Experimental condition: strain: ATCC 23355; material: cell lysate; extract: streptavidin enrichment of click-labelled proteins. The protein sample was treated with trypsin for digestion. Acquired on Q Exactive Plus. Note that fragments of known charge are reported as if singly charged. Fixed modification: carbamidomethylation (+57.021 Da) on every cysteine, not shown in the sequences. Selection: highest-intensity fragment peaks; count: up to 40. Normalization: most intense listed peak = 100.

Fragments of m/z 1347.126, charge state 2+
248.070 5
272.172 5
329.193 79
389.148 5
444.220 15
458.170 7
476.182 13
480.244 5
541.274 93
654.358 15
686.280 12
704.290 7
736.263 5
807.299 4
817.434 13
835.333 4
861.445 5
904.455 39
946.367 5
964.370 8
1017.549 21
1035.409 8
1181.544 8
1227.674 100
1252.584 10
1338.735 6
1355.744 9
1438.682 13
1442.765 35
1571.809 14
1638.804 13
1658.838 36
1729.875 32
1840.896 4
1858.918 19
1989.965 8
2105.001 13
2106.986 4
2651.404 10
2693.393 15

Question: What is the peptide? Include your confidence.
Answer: EVSCIDMEASESQPILSYLPN[+0.9840]GPR
Probability correct: 99%

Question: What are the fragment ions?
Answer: y2 (272.17), y3 (329.19), y4 (444.22), y5 (541.27), y6 (654.36), y8 (904.46), y11 (1227.67), y12 (1355.74), y13 (1442.77), y14 (1571.81), y15 (1658.84), y16 (1729.88), y17 (1858.92), y18 (1989.97), y19 (2105.00), b4 (476.18), b6 (704.29), b7 (835.33), b8 (964.37), b9 (1035.41), y17-H2O (1840.90), b4-H2O (458.17), b6-H2O (686.28), b8-H2O (946.37), internal-SC (248.07), internal-CID (389.15)

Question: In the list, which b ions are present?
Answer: b4, b6, b7, b8 and b9.